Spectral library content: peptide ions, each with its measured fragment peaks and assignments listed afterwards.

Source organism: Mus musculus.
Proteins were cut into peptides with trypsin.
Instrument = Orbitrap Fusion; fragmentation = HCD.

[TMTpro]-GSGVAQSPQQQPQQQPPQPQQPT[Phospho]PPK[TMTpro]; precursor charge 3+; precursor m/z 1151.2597
#1 115.087=5
#2 138.055=7
#3 181.097=5
#4 191.893=6
#5 204.087=7
#6 226.119=35 = internal PQ
#7 243.146=7
#8 257.125=8 = internal QQ
#9 305.215=5 = cleaved tag
#10 323.171=20 = internal QPP
#11 337.151=7
#12 354.178=50 = internal PQQ
#13 371.205=9
#14 451.321=19 = y1
#15 464.227=6
#16 465.211=10
#17 482.237=33 = internal PQQQ
#18 491.277=9
#19 534.267=8
#20 548.285=10 = internal PPQPQ
#21 548.374=15 = y2
#22 577.362=6 = a4
#23 589.847=6 = y8-H3PO4++
#24 605.360=21 = b4
#25 638.835=7 = y8++
#26 639.337=7 = y8++ isotope
#27 645.358=5
#28 645.426=100 = y3
#29 676.335=21
#30 676.406=14
#31 686.865=5
#32 728.462=7 = y4-H3PO4
#33 750.928=36 = y11-H3PO4++
#34 756.458=23
#35 759.934=12
#36 767.599=12
#37 799.918=30 = y11++
#38 800.418=36 = y11++ isotope
#39 804.459=29 = b6
#40 825.518=32 = y5-H3PO4
#41 856.432=33
#42 863.488=5 = a7
#43 891.486=58 = b7
#44 923.497=19 = y5
#45 963.462=6
#46 1054.584=5
#47 1116.599=12 = b9
#48 1119.262=5
#49 1178.682=14 = y8-H3PO4
#50 1244.652=13 = b10
#51 1261.682=7
#52 1325.245=5
#53 1344.725=6 = a11
#54 1355.692=5 = b11-NH3
#55 1372.716=38 = b11
#56 1500.853=12 = y11-H3PO4
#57 1598.828=9 = y11
#58 1599.831=10 = y11 isotope
#59 1854.946=12 = y13
#60 2981.767=16
#61 3043.900=13
#62 3044.685=21
#63 3070.525=36
#64 3214.903=5
Estimated confidence: firm